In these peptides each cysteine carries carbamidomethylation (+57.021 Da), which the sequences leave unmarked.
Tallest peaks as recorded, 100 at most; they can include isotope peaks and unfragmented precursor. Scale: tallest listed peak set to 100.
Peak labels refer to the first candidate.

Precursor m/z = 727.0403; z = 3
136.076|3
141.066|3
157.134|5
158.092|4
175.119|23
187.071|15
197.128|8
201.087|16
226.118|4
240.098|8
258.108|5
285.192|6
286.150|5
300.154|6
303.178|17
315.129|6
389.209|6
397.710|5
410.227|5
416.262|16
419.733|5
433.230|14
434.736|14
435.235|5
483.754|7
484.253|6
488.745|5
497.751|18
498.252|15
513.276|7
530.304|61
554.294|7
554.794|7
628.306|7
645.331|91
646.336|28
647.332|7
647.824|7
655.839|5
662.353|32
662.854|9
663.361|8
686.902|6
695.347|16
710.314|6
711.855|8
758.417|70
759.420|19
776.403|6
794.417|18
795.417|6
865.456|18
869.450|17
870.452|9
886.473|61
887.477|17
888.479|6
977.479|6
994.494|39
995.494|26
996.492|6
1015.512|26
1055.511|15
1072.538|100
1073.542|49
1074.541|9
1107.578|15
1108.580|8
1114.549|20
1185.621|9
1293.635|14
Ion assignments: 1072.538: y9, 645.331: y5, 758.417: y6, 886.473: y7, 530.304: y4, 1073.542: y9 13C, 994.494: b9, 646.336: y5 13C, 995.494: b9 13C, 1015.512: y8, 175.119: y1, 759.420: y6 13C, 794.417: b7, 865.456: b8, 497.751: b9²⁺, 887.477: y7 13C, 303.178: y2, 869.450: y7-NH3, 201.087: int. AE, 416.262: y3, 695.347: b6, 187.071: int. AD, 1107.578: b10, 1055.511: y9-NH3, 498.252: b9²⁺ 13C, 434.736: y7-H2O²⁺, 1293.635: b12, 433.230: b8²⁺, 870.452: y7-NH3 13C, 1074.541: y9 13C2, 1185.621: y10, 240.098: int. EQ-H2O, 1108.580: b10 13C, 628.306: y5-NH3, 513.276: y4-NH3, 554.794: b10²⁺ 13C, 554.294: b10²⁺, 285.192: b2, 315.129: int. GEQ, 996.492: b9 13C2, 300.154: int. VAE, 888.479: y7 13C2, 776.403: b7-H2O, 795.417: b7 13C, 258.108: int. EQ, 397.710: b7²⁺, 488.745: b9-H2O²⁺, 286.150: y2-NH3, 435.235: y7-H2O²⁺ 13C, 158.092: y1-NH3
Peptide: [Formyl]-KKHADSVAELGEQIDNLQR 85%
Calculated monoisotopic mass: 2178.1029 Da
Precursor error: -1.8 ppm
Intensity explained: 86%
Cleavages seen: 14 of 18

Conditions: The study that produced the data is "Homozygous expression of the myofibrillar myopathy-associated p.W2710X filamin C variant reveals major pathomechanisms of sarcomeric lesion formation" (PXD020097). The origin of the sample is Mus musculus. Sample conditions: material: soleus muscle fiber sarcoplasm, laser-microdissected; extract: tryptic digest. Protease: trypsin. Instrument used: Q Exactive.